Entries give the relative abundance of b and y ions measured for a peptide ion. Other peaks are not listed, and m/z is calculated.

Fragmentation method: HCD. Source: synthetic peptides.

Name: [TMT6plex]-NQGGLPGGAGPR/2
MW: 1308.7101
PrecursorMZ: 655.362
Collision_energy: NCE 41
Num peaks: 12
175.119 32 y1+
272.172 17 y2+
306.167 1 y7++
329.193 14 y3+
344.213 61 b1+
400.230 7 y4+
457.252 9 y5+
472.272 23 b2+
514.273 12 y6+
529.293 30 b3+
586.315 100 b4+
611.326 45 y7+

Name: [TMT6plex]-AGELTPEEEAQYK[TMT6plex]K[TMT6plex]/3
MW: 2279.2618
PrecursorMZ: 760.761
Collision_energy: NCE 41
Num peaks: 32
301.207 25 b1+
358.229 19 b2+
367.270 2 y2++
376.276 35 y1+
448.802 7 y3++
487.271 100 b3+
512.831 6 y4++
548.350 13 y5++
600.355 59 b4+
612.871 6 y6++
677.393 4 y7++
701.403 67 b5+
733.534 16 y2+
741.914 2 y8++
790.440 19 y9++
840.964 4 y10++
896.597 16 y3+
927.498 11 b7+
953.004 2 b13++
962.027 2 y12++
990.538 1 y13++
1024.656 8 y4+
1056.541 9 b8+
1095.693 8 y5+
1185.584 9 b9+
1224.735 4 y6+
1256.621 5 b10+
1353.778 3 y7+
1384.679 4 b11+
1482.820 2 y8+
1547.743 2 b12+
1579.873 10 y9+

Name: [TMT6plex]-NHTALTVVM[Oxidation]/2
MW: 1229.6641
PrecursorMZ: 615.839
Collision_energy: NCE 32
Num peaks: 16
166.053 100 y1+
265.122 100 y2+
327.182 65 b4++
344.213 9 b1+
364.190 9 y3+
383.724 65 b5++
434.248 91 b6++
481.272 22 b2+
483.782 22 b7++
533.316 9 b8++
582.320 26 b3+
653.357 61 b4+
766.441 65 b5+
867.489 61 b6+
966.557 48 b7+
1065.625 22 b8+

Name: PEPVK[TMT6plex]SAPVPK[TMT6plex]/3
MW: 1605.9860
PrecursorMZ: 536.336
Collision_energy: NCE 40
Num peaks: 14
227.103 19 b2+
237.168 4 y2++
324.155 2 b3+
376.276 12 y1+
390.744 1 b5++
473.328 100 y2+
572.397 5 y3+
592.892 5 y7++
642.426 4 y8++
669.450 21 y4+
690.953 13 y9++
740.487 2 y5+
755.474 1 y10++
827.519 2 y6+

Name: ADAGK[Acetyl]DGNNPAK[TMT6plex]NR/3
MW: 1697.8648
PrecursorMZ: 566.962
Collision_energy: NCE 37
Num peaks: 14
175.119 7 y1+
187.071 19 b2+
258.108 6 b3+
289.162 3 y2+
315.130 2 b4+
407.758 20 y5++
464.780 3 y6++
521.801 5 y7++
550.312 78 y8++
607.826 100 y9++
692.878 22 y10++
721.389 42 y11++
756.908 21 y12++
814.510 5 y5+

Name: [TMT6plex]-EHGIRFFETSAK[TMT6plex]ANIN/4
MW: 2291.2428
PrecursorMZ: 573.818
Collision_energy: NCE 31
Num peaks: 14
133.061 24 y1+
246.145 7 y2+
359.213 1 b1+
415.891 4 b8+++
449.573 4 b9+++
558.811 1 b7++
621.349 45 b12+++
623.333 11 b8++
645.028 39 b13+++
645.353 51 y15+++
673.856 7 b9++
683.042 100 b14+++
717.372 6 b10++
720.737 18 b15+++

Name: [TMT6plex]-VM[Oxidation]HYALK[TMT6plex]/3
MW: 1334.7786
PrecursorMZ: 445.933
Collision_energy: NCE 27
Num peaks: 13
307.170 51 b3++
329.239 2 b1+
362.234 8 y4++
376.276 54 y1+
388.702 51 b4++
424.220 47 b5++
430.763 2 y5++
476.274 12 b2+
480.762 5 b6++
489.360 82 y2+
560.397 100 y3+
613.333 56 b3+
723.460 22 y4+

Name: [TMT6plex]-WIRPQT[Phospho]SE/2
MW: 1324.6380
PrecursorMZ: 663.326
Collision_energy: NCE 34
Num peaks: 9
148.060 20 y1+
235.092 23 y2+
391.747 23 b4++
416.250 72 b1+
455.777 100 b5++
529.334 55 b2+
589.800 12 b7++
641.218 42 y5+
685.435 57 b3+

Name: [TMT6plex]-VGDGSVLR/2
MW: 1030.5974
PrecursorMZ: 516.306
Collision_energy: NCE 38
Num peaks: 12
175.119 100 y1+
288.203 8 y2+
329.239 18 b1+
386.260 8 b2+
501.287 77 b3+
531.325 91 y5+
558.308 9 b4+
645.341 27 b5+
646.352 15 y6+
703.373 27 y7+
744.409 37 b6+
857.493 16 b7+

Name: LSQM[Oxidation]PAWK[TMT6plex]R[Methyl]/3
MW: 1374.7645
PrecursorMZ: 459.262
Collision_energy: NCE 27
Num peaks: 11
189.135 8 y1+
201.123 13 b2+
329.182 4 b3+
366.740 5 y3++
402.258 3 y4++
450.784 96 y5++
476.217 4 b4+
524.302 45 y6++
588.331 51 y7++
631.847 100 y8++
900.562 2 y5+

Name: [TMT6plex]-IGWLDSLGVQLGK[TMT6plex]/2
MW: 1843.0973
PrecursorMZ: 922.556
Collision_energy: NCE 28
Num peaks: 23
343.254 39 b1+
376.276 19 y1+
400.276 12 b2+
433.297 36 y2+
546.381 21 y3+
586.355 24 b3+
674.440 26 y4+
699.439 24 b4+
773.508 8 y5+
814.466 100 b5+
830.530 39 y6+
901.498 16 b6+
943.614 16 y7+
1014.582 17 b7+
1030.646 75 y8+
1071.604 11 b8+
1145.673 26 y9+
1170.672 15 b9+
1258.757 26 y10+
1298.731 14 b10+
1411.815 13 b11+
1444.836 9 y11+
1501.858 26 y12+

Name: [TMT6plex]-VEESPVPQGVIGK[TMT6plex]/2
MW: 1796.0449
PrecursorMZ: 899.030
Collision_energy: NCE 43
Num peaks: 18
329.239 81 b1+
376.276 40 y1+
433.297 100 y2+
458.281 92 b2+
546.381 58 y3+
587.324 83 b3+
645.450 8 y4+
674.356 74 b4+
702.471 29 y5+
771.409 18 b5+
830.530 6 y6+
870.477 35 b6+
927.582 53 y7+
1026.651 2 y8+
1095.588 3 b8+
1123.704 3 y9+
1152.610 3 b9+
1210.736 2 y10+